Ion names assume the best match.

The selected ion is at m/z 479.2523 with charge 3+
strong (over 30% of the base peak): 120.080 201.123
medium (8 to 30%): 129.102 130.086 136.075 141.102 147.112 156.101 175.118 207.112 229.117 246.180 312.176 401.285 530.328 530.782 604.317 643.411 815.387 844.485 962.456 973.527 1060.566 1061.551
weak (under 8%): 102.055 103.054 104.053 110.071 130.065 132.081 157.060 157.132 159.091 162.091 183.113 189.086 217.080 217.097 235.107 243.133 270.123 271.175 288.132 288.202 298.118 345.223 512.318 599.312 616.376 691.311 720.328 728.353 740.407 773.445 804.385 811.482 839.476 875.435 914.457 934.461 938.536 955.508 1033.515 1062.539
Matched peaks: 147.112 [y1 +K]; 246.180 [y2 +V]; 773.445 [y6]; 844.485 [y7 +A]; 973.527 [y8 +E]; 1060.566 [y9 +S]; 530.782 [y9++]; 604.317 [y10++ +F]; 229.117 [b2 +DI]; 129.102 [y1-H2O]; 130.086 [y1-NH3]; 955.508 [y8-H2O]; 201.123 [a2]; 189.086 [int SE-CO]; 207.112 [int FS-CO]; 217.080 [int SE]; 217.097 [int FS-H2O]; 235.107 [int FS]; 243.133 [int LE]; 102.055 [imm E]; 120.080 [imm F]
Putative peptide: DIFSEAERLEVK - near certain
Modified residues: none
Precursor error: -0.3 ppm
Bonds covered: 7 of 11
Source protein: Eukaryotic translation initiation factor 5 (MEDL_11671, A0A8S3QMP5)
Location: 277-288
Taxon: Mytilus edulis

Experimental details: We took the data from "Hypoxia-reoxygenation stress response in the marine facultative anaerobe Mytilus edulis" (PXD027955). Organism of origin: Mytilus edulis. Sample conditions: material: digestive gland mitochondria; extract: phosphoprotein enrichment; treatment: hypoxia-reoxygenation (10 min anoxia, 15 min reoxygenation). Proteins were subjected to digestion with trypsin. Acquired on Q Exactive.